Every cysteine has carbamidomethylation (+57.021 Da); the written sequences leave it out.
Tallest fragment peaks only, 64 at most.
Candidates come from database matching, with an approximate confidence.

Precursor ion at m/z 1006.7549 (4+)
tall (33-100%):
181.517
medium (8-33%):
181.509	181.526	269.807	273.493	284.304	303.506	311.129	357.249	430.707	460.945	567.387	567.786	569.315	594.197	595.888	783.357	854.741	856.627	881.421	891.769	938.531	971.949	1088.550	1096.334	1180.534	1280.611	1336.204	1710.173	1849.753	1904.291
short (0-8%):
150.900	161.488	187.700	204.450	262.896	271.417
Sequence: LYVNRPHMGFSDTGSVPCAQELVLSGAQAAQGDPLPLK [low, 60%]; else something unlisted [low, 40%]
Precursor neutral mass: 4022.990 Da
Interpreted peaks:
357.249  y3
567.387  y5
569.315  y11^2
881.421  b16^2
938.531  y9

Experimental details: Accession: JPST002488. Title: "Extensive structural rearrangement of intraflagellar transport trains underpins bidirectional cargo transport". The sample analysed here came from Chlamydomonas reinhardtii. Experimental condition: strain: CC-4422 (dhc1b-3, mt+); genotype: dhc1b-3 temperature-sensitive dynein-2 heavy chain mutant; material: cilia; treatment: 34 °C for 10 hours, in situ DSSO cross-linking; medium: Tris-acetate-phosphate (TAP); extract: DSSO cross-linked peptides, size exclusion chromatography fraction; fraction: SEC B2. Proteins were cut into peptides with trypsin. MS/MS acquired on Orbitrap Eclipse.